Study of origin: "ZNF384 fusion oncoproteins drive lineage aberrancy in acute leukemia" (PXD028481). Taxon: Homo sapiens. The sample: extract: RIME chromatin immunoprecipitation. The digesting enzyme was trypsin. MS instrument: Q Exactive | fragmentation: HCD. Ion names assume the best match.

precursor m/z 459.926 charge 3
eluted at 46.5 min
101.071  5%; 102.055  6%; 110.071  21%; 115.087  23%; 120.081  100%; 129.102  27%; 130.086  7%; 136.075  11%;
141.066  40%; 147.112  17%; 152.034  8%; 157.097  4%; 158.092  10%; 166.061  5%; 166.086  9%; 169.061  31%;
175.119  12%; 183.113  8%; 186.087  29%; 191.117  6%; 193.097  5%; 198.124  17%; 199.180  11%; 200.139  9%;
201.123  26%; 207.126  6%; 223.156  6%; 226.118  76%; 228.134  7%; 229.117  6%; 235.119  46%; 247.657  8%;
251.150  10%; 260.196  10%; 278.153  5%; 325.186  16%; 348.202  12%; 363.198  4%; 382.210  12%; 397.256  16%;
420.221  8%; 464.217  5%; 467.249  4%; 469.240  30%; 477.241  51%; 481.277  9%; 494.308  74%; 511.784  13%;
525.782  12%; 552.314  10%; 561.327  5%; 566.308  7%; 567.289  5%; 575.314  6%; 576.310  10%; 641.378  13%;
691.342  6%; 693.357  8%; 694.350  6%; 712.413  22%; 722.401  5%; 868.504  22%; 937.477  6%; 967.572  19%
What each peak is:
- y1 +K, 147.112
- y2 +I, 260.196
- y3 +H, 397.256
- y4 +P, 494.308
- y4(2+), 247.657
- y5 +F, 641.378
- y6 +A, 712.413
- y8 +GV, 868.504
- y9 +V, 967.572
- b2 +AN, 186.087
- b6, 567.289
- y1-H2O, 129.102
- y1-NH3, 130.086
- b2-NH3, 169.061
- a2, 158.092
- internal GVA, 228.134
- internal PQV, 325.186
- internal PHI, 348.202
- internal PQVG, 382.210
- internal PQVGV, 481.277
- internal PQVGVA, 552.314
- immonium Q, 101.071
- immonium H, 110.071
- immonium F, 120.081
Matches:
1) ANPQVGVAFPHIK 0.99
Calculated monoisotopic mass: 1376.7565 Da
Intensity explained: 48%
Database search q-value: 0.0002
From protein: X-ray repair cross-complementing protein 5 (XRCC5, P13010)
Neutral mass: 1376.756 Da
Residues the ladder does not order: A1-N2, P3-Q4
Apparently also in the isolation window: LDKSQIHDIVLVGGSTR [z=4] - y1 175.119, b2 229.117, y3 363.198, y4 420.221, y5 477.241, y6 576.310, b8 937.477